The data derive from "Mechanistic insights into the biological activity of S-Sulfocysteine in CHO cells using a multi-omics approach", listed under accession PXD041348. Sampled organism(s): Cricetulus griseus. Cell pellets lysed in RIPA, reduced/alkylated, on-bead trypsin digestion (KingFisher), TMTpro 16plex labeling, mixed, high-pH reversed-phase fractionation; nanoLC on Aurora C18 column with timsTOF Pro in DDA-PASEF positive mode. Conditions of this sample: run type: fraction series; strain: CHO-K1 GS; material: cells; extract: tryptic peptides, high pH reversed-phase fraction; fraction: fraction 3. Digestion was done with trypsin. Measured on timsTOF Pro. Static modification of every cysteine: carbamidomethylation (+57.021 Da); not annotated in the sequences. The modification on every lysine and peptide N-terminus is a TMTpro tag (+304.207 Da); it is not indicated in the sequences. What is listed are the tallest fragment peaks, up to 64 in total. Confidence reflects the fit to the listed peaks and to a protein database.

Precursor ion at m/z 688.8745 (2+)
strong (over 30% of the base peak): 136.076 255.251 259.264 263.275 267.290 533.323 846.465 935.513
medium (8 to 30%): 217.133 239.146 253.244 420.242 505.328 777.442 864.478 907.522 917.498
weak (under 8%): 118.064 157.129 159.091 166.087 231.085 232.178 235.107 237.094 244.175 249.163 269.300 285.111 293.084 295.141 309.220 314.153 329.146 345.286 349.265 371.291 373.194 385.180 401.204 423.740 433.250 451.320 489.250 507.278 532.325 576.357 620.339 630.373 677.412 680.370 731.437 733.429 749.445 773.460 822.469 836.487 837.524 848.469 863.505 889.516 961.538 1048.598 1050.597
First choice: DIPFSAIYF
Assignment confidence: high
Mods: only the fixed ones
Precursor error: -0.3 ppm
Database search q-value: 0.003
Explained peaks: {"y1": 166.087, "y2": 329.146, "b1": 420.242, "b2": 533.323, "b3": 630.373, "b4": 777.442, "b5": 864.478, "b6": 935.513, "b7": 1048.598, "b5-H2O": 846.465, "b6-H2O": 917.498, "a2": 505.328, "a4": 749.445, "a5": 836.487, "a6": 907.522, "precursor-NH3 2+": 680.370, "internal FS": 235.107, "imm. Y": 136.076}